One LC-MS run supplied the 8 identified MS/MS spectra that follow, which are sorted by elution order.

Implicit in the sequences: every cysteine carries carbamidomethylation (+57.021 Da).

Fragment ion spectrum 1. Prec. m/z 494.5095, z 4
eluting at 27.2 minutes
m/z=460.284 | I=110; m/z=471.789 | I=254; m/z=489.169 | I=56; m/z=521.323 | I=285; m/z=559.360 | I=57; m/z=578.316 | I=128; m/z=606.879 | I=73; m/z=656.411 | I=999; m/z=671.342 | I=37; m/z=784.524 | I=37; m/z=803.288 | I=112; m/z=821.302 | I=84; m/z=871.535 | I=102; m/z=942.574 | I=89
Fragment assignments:
460.284 → y(4)
471.789 → y(9)²⁺
489.169 → b(4)-H2O
521.323 → y(10)²⁺
559.360 → y(5)
656.411 → y(6)
803.288 → b(7)-H2O
821.302 → b(7)
871.535 → y(8)
942.574 → y(9)
Ranked matches:
* ETM[Oxidation]EEQGLVASKPVAITR (0.90)

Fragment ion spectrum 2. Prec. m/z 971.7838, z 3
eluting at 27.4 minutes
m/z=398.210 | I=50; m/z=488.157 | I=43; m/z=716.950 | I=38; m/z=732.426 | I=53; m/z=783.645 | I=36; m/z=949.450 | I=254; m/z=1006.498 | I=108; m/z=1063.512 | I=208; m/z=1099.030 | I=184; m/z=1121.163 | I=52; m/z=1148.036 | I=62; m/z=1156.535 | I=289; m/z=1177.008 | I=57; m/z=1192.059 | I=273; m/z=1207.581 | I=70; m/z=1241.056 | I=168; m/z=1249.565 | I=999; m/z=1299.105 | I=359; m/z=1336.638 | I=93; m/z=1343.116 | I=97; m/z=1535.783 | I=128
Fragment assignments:
398.210 → b(5)-H2O
732.426 → y(6)
949.450 → y(17)²⁺
1063.512 → y(19)²⁺
1099.030 → y(20)²⁺
1148.036 → y(21)-NH3²⁺
1156.535 → y(21)²⁺
1192.059 → y(22)²⁺
1241.056 → y(23)-NH3²⁺
1249.565 → y(23)²⁺
1299.105 → y(24)²⁺
Ranked matches:
* SAASVDADADLSSSTSLETEEDEKAKEK (0.90)

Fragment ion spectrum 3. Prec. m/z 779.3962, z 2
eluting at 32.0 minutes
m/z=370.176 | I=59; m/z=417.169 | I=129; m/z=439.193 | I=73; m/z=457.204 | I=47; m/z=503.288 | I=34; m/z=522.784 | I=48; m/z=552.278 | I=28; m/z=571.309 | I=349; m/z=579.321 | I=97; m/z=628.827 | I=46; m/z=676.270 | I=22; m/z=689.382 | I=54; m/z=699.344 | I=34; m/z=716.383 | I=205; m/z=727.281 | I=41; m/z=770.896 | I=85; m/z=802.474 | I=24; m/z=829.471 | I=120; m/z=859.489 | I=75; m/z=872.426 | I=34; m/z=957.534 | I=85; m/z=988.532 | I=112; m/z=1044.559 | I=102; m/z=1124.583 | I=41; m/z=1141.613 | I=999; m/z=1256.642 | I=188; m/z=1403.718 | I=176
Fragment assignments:
417.169 → b(4)
522.784 → y(8)²⁺
571.309 → y(9)²⁺
579.321 → y(4)
628.827 → y(10)²⁺
716.383 → y(5)
829.471 → y(6)
957.534 → y(7)
1044.559 → y(8)
1124.583 → y(9)-NH3
1141.613 → y(9)
1256.642 → y(10)
1403.718 → y(11)
Ranked matches:
* GPFDPSQIHYIQR (0.99)

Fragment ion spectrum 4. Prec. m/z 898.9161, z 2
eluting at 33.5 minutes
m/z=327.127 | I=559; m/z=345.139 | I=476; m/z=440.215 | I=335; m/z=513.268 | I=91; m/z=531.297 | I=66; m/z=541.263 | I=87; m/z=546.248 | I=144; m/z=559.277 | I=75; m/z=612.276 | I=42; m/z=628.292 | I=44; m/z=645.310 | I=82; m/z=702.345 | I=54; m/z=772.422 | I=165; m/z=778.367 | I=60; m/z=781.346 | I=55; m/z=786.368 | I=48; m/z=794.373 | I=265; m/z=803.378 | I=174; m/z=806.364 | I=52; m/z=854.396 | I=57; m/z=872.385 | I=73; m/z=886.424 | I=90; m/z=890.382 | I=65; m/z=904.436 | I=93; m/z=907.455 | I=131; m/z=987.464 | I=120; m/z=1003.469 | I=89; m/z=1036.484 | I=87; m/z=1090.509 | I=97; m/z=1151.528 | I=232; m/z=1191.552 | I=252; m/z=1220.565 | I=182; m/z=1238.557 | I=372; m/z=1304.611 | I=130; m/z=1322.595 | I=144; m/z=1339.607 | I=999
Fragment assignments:
327.127 → b(3)-H2O
345.139 → b(3)
440.215 → b(4)-H2O
541.263 → b(5)-H2O
559.277 → b(5)
628.292 → b(6)-H2O
794.373 → y(7)
890.382 → b(8)
907.455 → y(8)
1003.469 → b(9)
1036.484 → y(9)
1151.528 → y(10)
1220.565 → y(11)-H2O
1238.557 → y(11)
1322.595 → y(12)-NH3
1339.607 → y(12)
Ranked matches:
* DQTITSDEIKETTANM (0.90)

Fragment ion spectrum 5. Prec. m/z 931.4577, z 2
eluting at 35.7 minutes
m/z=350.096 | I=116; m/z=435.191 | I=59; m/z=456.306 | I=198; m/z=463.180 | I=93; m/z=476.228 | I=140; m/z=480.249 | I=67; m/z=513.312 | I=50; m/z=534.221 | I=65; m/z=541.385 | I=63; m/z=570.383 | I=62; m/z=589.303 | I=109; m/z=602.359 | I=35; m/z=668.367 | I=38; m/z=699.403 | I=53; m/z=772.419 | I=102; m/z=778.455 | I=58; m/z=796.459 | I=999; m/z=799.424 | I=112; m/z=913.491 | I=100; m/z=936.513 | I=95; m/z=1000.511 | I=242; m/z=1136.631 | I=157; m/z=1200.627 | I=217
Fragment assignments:
350.096 → b(3)
435.191 → a(4)
463.180 → b(4)
534.221 → b(5)
602.359 → y(6)
699.403 → y(7)
778.455 → y(8)-H2O
796.459 → y(8)
936.513 → y(10)-CH4SO
1000.511 → y(10)
1136.631 → y(12)-CH4SO
1200.627 → y(12)
Ranked matches:
* M[Oxidation]SDLAQSLGM[Oxidation]PPGLDGLK (0.90)

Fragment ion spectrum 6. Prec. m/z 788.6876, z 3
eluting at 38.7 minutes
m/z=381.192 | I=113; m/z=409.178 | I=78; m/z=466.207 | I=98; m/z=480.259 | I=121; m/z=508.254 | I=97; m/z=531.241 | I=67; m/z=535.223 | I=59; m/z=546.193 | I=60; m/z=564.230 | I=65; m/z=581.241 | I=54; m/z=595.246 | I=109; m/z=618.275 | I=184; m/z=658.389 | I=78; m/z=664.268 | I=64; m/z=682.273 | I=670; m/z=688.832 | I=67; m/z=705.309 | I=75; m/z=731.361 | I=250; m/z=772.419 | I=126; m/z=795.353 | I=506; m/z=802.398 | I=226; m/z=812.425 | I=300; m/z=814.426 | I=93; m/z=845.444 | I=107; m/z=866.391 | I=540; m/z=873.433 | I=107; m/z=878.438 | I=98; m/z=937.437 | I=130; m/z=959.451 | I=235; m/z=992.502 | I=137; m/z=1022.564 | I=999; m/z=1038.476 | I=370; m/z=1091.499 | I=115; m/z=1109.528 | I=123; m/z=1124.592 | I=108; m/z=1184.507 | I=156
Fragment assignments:
480.259 → a(5)
508.254 → b(5)
531.241 → y(5)-CH4SO
595.246 → y(5)
618.275 → y(6)-CH4SO
664.268 → y(6)-H2O
682.273 → y(6)
731.361 → y(7)-CH4SO
795.353 → y(7)
802.398 → y(8)-CH4SO
866.391 → y(8)
873.433 → y(9)-CH4SO
937.437 → y(9)
1038.476 → y(10)
1091.499 → y(11)-H2O
1109.528 → y(11)
1184.507 → b(11)
Ranked matches:
* GFGFVNFNDEGAATAAISEM[Oxidation]DGK (0.90)

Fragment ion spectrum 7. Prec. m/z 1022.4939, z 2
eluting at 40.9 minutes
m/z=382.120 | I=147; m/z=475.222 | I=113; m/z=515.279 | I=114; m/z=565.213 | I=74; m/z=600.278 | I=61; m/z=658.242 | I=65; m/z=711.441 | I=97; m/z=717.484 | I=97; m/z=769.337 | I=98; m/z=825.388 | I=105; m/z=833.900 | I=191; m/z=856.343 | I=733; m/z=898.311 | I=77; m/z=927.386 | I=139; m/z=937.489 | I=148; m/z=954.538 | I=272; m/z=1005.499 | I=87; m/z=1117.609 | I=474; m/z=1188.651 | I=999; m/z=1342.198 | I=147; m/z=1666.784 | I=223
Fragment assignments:
475.222 → internal-PTFE
658.242 → y(5)
711.441 → b(6)
856.343 → y(7)
927.386 → y(8)
954.538 → b(8)
1117.609 → b(9)
1188.651 → b(10)
Ranked matches:
* KLIDQLGWYAPTFESM[Oxidation]E (0.90)

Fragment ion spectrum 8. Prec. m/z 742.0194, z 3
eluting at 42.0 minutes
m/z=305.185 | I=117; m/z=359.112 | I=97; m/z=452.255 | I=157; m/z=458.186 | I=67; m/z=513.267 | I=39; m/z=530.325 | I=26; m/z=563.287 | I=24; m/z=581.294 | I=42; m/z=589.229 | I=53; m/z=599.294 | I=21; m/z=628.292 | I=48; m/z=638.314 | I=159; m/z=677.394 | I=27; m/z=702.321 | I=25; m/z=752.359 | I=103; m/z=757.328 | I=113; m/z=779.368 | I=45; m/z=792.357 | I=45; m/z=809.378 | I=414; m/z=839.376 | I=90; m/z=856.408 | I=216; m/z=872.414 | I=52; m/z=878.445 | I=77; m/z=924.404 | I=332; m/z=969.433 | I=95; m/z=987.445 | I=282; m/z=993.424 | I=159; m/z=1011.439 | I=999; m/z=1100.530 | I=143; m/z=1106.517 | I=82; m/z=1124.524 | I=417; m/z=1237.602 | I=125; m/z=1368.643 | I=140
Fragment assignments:
305.185 → y(3)
452.255 → y(4)
458.186 → internal-NDEV
513.267 → b(5)
563.287 → y(5)-H2O
581.294 → y(5)
628.292 → b(6)
638.314 → y(6)
752.359 → y(7)
757.328 → b(7)
792.357 → y(8)-NH3
809.378 → y(8)
839.376 → b(8)-NH3
856.408 → b(8)
924.404 → y(9)
969.433 → b(9)-H2O
987.445 → b(9)
993.424 → y(10)-H2O
1011.439 → y(10)
1100.530 → b(10)
1106.517 → y(11)-H2O
1124.524 → y(11)
1237.602 → y(12)
1368.643 → y(13)
Ranked matches:
* DLGINDEVMLLSDGNGEFTGK (0.99)

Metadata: Organism of origin: Arabidopsis thaliana. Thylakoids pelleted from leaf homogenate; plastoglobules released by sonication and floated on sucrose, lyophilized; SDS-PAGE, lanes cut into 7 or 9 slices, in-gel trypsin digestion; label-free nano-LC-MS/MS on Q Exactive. Recorded for this sample: strain: Col-0; time: 2.5 weeks growth; medium: soil, 16 hour photoperiod. Peptides were produced with trypsin as the protease. The instrument used was Q Exactive.